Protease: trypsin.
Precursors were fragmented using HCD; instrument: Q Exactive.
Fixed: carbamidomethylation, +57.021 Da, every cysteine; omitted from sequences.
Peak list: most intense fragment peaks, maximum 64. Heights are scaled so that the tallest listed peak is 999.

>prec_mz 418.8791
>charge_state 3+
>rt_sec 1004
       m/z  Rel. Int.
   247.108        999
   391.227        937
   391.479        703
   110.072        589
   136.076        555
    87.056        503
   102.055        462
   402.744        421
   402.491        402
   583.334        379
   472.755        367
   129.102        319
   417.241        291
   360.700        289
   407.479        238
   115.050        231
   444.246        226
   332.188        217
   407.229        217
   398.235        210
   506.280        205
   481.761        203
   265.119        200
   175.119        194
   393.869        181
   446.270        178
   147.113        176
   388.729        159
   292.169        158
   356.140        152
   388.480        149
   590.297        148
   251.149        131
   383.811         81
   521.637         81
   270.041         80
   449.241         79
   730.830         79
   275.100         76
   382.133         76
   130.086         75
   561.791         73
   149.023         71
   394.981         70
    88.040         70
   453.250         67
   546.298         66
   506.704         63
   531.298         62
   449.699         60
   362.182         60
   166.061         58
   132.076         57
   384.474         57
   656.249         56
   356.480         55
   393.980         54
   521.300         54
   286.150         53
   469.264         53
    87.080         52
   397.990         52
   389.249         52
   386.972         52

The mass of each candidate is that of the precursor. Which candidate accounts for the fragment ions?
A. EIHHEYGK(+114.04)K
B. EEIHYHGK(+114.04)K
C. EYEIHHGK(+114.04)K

C, that is, EYEIHHGK(+114.04)K. Matched b and y ion counts: 3 for A, 5 for B and 8 for C.

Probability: 0.99
Labelled peaks:
  110.072 immonium H
  136.076 immonium Y
  102.055 a1
  583.334 y4
  472.755 y7-H2O++
  129.102 y1-H2O
  417.241 y6++
  360.700 y5++
  481.761 y7++
  265.119 a2
  446.270 y3
  147.113 y1
  292.169 y4++
  275.100 b2-H2O
  130.086 y1-NH3
  389.249 y2